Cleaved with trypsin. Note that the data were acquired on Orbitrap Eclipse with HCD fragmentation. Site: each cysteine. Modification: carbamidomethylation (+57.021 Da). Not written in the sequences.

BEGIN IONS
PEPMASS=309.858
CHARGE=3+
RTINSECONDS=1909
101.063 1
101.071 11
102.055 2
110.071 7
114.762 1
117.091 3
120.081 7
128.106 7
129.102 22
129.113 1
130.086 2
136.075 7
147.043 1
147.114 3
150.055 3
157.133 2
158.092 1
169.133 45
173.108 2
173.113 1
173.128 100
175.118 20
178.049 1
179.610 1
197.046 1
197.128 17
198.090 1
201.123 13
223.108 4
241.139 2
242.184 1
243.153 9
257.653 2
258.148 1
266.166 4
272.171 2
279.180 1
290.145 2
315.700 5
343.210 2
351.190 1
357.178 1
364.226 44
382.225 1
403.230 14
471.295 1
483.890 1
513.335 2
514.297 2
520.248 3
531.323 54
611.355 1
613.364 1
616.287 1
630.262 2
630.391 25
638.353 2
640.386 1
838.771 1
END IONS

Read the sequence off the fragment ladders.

The precursor, m/z 309.858 with charge state 3+, has neutral mass 926.552 Da.

The y series is read from the C-terminus and starts from water plus a proton (19.018):
y1 175.118: +156.100 = R
y2 290.145: +115.027 = D
y3 403.230: +113.085 = L/I
y4 531.323: +128.093 = K
y5 630.391: +99.068 = V
Delta mass, final y ion to intact peptide (MH+): 297.17 = a gap of unknown composition

From these steps alone: [gap 297.17]VKLDR. L = Leu or Ile.

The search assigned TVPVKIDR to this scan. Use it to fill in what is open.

TVP weighs 297.169, for the gap of 297.17.
Calculated mass 926.555 Da; observed 926.552 Da.

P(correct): 99%
What each peak is: 175.118 (y1), 290.145 (y2), 403.230 (y3), 531.323 (y4), 266.166 (y4(2+)), 630.391 (y5), 315.700 (y5(2+)), 364.226 (y6(2+)), 243.153 (y6(3+)), 201.123 (b2), 158.092 (y1-NH3), 514.297 (y4-NH3), 257.653 (y4-NH3(2+)), 613.364 (y5-NH3), 173.128 (a2), 169.133 (int(VP-CO)), 197.128 (int(VP)), 242.184 (int(KI)), 129.113 (Imm-R)